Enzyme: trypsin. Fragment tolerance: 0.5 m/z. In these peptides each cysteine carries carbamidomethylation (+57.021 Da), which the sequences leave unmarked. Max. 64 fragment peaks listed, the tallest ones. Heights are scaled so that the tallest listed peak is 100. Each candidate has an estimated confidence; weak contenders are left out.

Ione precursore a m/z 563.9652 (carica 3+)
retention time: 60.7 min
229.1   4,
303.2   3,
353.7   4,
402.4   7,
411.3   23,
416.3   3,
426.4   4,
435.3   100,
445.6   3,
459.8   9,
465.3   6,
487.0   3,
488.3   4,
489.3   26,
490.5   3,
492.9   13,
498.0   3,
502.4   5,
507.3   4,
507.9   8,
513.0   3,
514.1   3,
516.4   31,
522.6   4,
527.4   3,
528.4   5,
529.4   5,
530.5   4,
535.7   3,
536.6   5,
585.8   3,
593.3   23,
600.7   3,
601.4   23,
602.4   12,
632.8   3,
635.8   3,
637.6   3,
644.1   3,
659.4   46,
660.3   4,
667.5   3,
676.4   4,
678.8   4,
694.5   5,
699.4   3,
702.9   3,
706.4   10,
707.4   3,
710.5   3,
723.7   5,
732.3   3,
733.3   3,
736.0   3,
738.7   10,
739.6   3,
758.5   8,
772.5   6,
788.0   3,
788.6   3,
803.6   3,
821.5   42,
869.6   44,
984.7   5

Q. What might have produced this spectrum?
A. GHQAAQLDPLGLWQR
Confidence: 99%

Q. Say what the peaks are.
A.
303.2,y2
353.7,b7 2+
411.3,b8 2+
435.3,y7 2+
459.8,b9 2+
465.3,b5
489.3,y3
490.5,y3 isotope
492.9,y8 2+
516.4,b10 2+
593.3,b6
601.4,b12 2+
602.4,y4
659.4,y5
660.3,y5 isotope
694.5,b13 2+
706.4,b7
707.4,b7 isotope
758.5,b14 2+
772.5,y6
821.5,b8
869.6,y7
984.7,y8

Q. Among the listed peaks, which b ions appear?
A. b5, b6, b7, b8, b9, b10, b12, b13 and b14.

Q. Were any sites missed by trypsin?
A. Zero missed sites.

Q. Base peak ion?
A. The signal at m/z 435.3 corresponds to y7 2+, namely the last 7 residues (PLGLWQR), charge 2+.